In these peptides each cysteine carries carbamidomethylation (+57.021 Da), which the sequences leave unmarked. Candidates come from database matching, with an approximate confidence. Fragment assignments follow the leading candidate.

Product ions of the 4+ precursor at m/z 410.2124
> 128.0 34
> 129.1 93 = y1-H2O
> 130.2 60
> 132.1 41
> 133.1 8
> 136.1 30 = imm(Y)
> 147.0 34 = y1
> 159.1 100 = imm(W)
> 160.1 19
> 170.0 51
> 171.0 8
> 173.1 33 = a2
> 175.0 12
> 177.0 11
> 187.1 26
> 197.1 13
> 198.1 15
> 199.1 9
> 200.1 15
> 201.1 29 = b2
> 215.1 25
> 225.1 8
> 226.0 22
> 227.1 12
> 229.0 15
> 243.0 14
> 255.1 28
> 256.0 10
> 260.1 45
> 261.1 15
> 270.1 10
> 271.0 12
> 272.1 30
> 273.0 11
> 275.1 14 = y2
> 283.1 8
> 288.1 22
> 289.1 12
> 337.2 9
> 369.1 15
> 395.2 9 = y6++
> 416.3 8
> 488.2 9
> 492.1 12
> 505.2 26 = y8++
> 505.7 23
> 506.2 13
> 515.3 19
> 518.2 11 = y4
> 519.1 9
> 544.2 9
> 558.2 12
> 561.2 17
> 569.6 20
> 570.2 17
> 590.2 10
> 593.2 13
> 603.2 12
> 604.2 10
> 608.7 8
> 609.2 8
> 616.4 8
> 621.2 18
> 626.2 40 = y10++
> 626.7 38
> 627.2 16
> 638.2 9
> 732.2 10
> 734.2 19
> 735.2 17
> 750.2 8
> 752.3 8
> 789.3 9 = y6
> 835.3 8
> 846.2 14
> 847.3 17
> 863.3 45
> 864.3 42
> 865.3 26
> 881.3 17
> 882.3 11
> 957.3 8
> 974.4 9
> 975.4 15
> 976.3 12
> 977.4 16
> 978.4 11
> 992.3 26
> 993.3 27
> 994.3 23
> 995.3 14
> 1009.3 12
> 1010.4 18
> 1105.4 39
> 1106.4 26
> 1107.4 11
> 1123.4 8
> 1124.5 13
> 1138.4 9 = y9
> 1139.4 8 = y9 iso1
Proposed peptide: VTWLEGYRDENKK
Estimated confidence: near certain, 99%
PTMs: none | Elemental formula: C73H112N20O23 | Precursor error: -0.3 ppm | Backbone bonds with an ion: 8 of 12 | Source protein: Lysozyme (Tery_4180, Q10X39) | Protein's organism: Trichodesmium erythraeum | Precursor neutral mass: 1636.820 Da

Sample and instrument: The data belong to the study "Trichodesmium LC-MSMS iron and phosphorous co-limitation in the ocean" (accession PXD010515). Source organism: Trichodesmium erythraeum IMS101. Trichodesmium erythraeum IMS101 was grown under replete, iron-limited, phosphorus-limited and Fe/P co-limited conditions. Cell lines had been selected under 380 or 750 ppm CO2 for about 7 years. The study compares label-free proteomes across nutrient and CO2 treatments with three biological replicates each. Experimental condition: strain: IMS101. Cleavage enzyme: trypsin. MS used: Orbitrap Fusion. Fragment m/z values are accurate only to about 0.5.